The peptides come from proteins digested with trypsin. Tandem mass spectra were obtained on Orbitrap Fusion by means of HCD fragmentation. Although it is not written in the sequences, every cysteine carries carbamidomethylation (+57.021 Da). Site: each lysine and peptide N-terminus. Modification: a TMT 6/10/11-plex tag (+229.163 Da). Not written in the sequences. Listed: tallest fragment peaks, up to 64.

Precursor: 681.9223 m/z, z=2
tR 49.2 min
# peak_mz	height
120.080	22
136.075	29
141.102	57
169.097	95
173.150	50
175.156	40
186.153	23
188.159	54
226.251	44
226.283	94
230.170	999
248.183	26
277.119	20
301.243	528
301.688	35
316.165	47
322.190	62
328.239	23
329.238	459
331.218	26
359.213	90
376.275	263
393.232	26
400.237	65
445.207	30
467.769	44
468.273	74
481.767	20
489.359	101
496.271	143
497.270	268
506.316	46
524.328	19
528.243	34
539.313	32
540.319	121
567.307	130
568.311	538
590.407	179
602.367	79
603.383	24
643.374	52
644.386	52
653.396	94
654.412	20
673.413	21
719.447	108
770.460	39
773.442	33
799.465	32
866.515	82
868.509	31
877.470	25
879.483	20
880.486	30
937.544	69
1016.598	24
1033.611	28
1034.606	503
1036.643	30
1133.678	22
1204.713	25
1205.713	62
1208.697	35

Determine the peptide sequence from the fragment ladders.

Neutral mass 1361.830 Da (precursor m/z 681.9223, 2+).

y-ion series, C-terminus onward, starting at 19.018 (water plus a proton):
y1 376.275: +357.257 = K(+229.16)
y2 489.359: +113.084 = L/I
y3 590.407: +101.048 = T
y4 719.447: +129.040 = E
y5 866.515: +147.068 = F
y7 1034.606: +168.091 = perhaps A + P (order unknown)
From the final y ion to the whole peptide (MH+): 328.23 = V with the terminal +229.16

With a proton (1.007) as the starting point, the b ladder from the N-terminus reads:
b1 329.238: +328.231 = V with the terminal +229.16
b 773.442: +444.204 = a gap, not read here
Delta (MH+ - H2O - last b): 571.38 = a gap, not read here

Reading, N- to C-terminus: V<gap 168.091>FETLK (unresolved stretches are given as masses). Leu and Ile weigh the same, so both are written L.

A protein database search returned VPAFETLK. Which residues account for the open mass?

- PA: calculated 168.090, observed 168.091
Total: 1361.832 Da calculated, 1361.830 Da from the precursor.

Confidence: secure, 99%
Ion assignments: immonium F at 120.080 | cleaved tag at 230.170 | a1 at 301.243 | internal PAF at 316.165 | b1 at 329.238 | y1 at 376.275 | internal PAFE at 445.207 | y2 at 489.359 | y3 at 590.407 | precursor-NH3 2+ at 673.413 | y4 at 719.447 | b5 at 773.442 | y5 at 866.515 | y7-H2O at 1016.598 | y7 at 1034.606